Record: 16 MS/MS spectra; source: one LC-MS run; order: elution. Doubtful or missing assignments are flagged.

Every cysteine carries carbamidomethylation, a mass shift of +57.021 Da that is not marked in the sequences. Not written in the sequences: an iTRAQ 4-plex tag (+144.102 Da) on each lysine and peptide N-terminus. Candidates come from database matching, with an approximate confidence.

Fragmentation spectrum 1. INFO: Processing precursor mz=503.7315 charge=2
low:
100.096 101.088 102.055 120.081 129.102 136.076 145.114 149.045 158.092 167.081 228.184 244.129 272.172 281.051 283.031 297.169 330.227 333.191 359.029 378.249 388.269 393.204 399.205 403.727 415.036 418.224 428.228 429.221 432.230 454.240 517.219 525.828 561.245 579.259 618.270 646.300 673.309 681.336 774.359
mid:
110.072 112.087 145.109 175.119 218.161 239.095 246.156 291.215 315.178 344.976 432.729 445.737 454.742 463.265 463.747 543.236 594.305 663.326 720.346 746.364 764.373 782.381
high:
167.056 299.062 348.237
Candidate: unassigned

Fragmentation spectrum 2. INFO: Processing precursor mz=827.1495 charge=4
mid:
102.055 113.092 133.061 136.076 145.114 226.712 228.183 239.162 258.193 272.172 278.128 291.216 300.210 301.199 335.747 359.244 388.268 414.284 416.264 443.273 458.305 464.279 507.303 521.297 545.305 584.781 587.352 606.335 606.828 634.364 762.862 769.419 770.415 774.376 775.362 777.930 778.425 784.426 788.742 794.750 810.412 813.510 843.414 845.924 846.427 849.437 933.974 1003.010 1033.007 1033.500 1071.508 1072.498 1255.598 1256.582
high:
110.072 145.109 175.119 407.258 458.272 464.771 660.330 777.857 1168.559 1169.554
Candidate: no reliable match

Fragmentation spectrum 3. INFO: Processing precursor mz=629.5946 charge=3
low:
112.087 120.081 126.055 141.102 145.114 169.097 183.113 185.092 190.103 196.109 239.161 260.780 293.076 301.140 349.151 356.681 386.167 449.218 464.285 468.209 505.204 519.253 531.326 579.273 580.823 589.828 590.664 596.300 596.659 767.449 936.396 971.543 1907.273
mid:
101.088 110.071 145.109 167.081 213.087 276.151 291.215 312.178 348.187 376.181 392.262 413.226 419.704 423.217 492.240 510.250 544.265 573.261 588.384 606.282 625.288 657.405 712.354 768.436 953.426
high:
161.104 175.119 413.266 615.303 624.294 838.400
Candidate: unknown

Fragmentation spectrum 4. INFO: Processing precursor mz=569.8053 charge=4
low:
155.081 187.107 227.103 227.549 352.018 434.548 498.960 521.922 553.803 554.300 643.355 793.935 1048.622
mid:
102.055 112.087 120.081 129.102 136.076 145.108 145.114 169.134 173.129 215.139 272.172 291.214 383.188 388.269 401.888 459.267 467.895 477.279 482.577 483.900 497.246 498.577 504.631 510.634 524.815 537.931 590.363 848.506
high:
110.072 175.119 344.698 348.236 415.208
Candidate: no confident match

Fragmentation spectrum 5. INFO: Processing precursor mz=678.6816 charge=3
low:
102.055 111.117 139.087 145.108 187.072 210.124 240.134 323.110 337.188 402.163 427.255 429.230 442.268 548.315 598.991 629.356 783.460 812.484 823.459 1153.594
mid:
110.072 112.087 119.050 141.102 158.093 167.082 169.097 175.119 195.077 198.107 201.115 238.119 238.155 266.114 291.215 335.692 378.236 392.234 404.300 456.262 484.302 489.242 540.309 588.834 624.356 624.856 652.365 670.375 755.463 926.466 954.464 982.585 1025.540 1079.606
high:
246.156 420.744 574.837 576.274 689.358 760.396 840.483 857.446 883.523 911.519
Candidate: none found

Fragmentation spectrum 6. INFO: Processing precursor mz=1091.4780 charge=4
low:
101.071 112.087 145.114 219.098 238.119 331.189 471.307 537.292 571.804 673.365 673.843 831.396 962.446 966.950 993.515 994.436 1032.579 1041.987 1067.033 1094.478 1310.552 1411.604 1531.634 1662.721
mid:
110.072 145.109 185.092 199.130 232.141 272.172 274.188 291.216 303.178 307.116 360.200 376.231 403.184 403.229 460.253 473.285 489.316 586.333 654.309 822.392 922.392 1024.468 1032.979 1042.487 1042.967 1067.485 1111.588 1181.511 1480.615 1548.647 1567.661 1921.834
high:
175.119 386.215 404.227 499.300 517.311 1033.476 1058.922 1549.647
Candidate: unassigned

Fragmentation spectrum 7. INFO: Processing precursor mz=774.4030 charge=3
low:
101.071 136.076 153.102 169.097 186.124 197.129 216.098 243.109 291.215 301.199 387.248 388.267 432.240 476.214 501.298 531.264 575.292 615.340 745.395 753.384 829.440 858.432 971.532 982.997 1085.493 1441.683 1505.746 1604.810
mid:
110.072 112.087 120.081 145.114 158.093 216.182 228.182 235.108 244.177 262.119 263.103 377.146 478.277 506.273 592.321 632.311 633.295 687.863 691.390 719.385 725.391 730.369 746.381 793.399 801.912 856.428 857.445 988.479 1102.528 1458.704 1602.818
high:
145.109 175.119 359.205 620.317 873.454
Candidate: no peptide assigned

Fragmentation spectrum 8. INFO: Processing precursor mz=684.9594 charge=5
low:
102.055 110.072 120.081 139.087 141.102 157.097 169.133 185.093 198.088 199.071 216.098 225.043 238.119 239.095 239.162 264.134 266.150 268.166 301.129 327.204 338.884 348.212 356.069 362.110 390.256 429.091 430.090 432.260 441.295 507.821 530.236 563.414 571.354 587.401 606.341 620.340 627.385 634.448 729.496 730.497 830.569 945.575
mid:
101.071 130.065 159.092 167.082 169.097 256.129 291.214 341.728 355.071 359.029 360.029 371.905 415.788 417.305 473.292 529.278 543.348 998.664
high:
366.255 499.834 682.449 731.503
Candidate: no confident match

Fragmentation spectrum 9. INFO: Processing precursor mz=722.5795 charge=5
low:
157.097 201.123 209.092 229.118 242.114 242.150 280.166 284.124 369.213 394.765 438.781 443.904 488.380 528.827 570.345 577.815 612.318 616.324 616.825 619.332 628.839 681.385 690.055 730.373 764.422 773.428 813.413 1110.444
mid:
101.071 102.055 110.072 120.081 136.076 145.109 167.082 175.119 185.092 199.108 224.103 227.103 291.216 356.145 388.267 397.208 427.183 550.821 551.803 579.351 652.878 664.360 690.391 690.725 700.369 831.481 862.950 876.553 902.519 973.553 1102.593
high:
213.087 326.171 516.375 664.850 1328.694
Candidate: unidentified

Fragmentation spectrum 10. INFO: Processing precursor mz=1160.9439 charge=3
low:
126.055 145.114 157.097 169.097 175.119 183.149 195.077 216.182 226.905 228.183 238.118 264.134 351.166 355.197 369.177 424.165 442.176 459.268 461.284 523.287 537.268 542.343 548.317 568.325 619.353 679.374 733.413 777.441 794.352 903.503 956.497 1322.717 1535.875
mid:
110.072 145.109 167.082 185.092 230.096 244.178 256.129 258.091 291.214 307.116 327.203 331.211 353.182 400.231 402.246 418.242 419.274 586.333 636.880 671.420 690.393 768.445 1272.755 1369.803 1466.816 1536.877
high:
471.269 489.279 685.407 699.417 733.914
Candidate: VGGPSKEGGAGAVDEDDFIKAFTDVPSVQR
Confidence in the match: 60%
Runners-up: n/a
Peak identities: 175.119: y1 | 402.246: y3 | 489.279: y4 | 586.333: y5 | 685.407: y6 | 244.178: b1 | 471.269: y4-H2O | 568.325: y5-H2O | 216.182: a1 | 459.268: KEG internal | 145.109: cleaved tag

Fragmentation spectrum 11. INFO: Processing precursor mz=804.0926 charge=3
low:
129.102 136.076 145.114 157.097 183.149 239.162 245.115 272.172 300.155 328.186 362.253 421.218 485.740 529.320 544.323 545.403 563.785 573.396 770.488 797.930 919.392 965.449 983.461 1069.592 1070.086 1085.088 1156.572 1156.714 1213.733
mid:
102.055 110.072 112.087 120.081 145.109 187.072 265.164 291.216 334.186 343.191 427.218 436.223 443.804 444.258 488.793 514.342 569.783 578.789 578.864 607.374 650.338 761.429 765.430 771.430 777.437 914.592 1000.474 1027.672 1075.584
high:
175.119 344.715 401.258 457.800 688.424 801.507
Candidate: KGVDLLLEGVQGES[Phospho]SPTRR with an M+1 precursor
Confidence in the match: 90%
Runners-up: n/a
Peak identities: 175.119: y1 | 529.320: y4 | 265.164: y4^2 | 573.396: b3 | 688.424: b4 | 344.715: b4^2 | 801.507: b5 | 401.258: b5^2 | 914.592: b6 | 457.800: b6^2 | 1027.672: b7 | 514.342: b7^2 | 1156.714: b8 | 578.864: b8^2 | 1213.733: b9 | 607.374: b9^2 | 343.191: y6-H3PO4^2 | 436.223: y8-H3PO4^2 | 545.403: a3 | 129.102: GV-CO internal | 157.097: GV internal | 187.072: EG internal | 300.155: LEG internal | 328.186: VDL internal | 102.055: imm E | 112.087: imm R-NH3 | 145.109: cleaved tag

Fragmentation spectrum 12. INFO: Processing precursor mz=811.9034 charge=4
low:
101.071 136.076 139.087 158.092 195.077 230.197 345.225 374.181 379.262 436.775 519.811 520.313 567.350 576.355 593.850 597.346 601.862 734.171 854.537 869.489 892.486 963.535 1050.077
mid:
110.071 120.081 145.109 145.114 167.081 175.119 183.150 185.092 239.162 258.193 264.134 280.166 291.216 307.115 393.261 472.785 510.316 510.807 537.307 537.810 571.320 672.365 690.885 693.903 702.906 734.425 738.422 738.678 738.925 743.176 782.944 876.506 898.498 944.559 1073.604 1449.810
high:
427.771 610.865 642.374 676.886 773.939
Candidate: unknown

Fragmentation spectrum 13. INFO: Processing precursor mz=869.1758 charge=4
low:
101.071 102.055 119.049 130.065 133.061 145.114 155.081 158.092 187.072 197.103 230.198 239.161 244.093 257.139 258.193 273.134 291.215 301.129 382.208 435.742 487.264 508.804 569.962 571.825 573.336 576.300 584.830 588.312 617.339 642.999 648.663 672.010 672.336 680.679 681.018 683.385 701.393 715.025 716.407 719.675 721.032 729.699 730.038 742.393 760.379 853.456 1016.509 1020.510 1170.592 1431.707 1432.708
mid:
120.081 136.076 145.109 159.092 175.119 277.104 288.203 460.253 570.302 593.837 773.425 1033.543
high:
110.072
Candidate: ISDLGNKT[Phospho]SPMSHSFANFHYPGVQNLSR with an M+1 precursor
Confidence in the match: 90%
Runners-up: n/a
Peak identities: 175.119: y1 | 617.339: y5 | 716.407: y6 | 773.425: y7 | 435.742: y8^2 | 1033.543: y9 | 1170.592: y10 | 1431.707: y12 | 258.193: b1 | 460.253: b3 | 573.336: b4 | 508.804: b7^2 | 158.092: y1-NH3 | 853.456: y8-NH3 | 1016.509: y9-NH3 | 593.837: b9-H3PO4^2 | 230.198: a1 | 155.081: PG internal | 273.134: HY-CO internal | 301.129: HY internal | 382.208: PGVQ internal | 101.071: imm Q | 110.072: imm H | 120.081: imm F | 136.076: imm Y | 145.109: cleaved tag | 1432.708: y12 isotope

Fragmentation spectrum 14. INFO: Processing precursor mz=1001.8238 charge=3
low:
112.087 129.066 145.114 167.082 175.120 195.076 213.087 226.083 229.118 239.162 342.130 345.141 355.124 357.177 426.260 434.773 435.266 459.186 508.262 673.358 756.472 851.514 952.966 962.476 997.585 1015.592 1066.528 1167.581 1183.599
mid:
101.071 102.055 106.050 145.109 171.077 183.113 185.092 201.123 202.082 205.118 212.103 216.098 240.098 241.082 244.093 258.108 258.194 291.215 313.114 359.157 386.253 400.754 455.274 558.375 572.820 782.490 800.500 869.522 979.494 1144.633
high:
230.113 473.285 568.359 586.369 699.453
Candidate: LQSLLTSQENSSTTSPARNS[Phospho]LTQEVS with an M+1 precursor
Confidence in the match: 90%
Runners-up: n/a
Peak identities: 106.050: y1 | 205.118: y2 | 258.194: b1 | 386.253: b2 | 473.285: b3 | 586.369: b4 | 699.453: b5 | 800.500: b6 | 1015.592: b8 | 1144.633: b9 | 508.262: y9-H3PO4^2 | 1183.599: y11-H3PO4 | 455.274: b3-H2O | 568.359: b4-H2O | 782.490: b6-H2O | 869.522: b7-H2O | 997.585: b8-H2O | 558.375: a4 | 167.082: SP-H2O internal | 183.113: SL-H2O internal | 185.092: SP internal | 201.123: SL internal | 202.082: NS internal | 212.103: TQ-H2O internal | 216.098: QS internal | 226.083: EN-H2O internal | 229.118: EV internal | 230.113: TQ internal | 240.098: QE-H2O internal | 244.093: EN internal | 258.108: QE internal | 345.141: SQE internal | 357.177: QEV internal | 359.157: TQE internal | 459.186: SQEN internal | 101.071: imm Q | 102.055: imm E | 112.087: imm R-NH3 | 145.109: cleaved tag

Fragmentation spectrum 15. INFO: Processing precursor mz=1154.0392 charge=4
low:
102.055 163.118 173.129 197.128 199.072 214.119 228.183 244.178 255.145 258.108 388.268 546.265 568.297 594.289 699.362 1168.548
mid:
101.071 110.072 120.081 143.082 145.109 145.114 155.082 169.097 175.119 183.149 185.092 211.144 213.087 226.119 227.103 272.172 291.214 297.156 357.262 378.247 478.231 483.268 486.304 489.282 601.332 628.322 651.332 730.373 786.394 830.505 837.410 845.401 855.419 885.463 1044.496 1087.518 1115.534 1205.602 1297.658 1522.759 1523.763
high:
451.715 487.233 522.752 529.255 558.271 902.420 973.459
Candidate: no peptide assigned

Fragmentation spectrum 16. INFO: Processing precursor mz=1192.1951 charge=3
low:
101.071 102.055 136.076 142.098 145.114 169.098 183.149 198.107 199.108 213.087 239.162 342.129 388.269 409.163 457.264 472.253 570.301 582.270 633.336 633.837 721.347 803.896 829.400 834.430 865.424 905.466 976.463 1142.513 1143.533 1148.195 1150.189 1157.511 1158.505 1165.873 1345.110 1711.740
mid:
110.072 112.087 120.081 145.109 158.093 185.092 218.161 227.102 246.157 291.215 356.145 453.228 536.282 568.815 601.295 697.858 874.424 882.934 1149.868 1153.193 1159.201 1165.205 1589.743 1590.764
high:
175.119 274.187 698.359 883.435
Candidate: none found

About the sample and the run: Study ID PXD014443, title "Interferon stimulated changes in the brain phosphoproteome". This sample is of Mus musculus origin. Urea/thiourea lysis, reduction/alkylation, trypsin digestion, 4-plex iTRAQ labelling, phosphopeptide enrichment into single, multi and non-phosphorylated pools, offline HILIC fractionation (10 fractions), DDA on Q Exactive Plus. Conditions of this sample: material: primary astrocytes; extract: singly phosphorylated peptides; fraction: 2. Digestion: trypsin.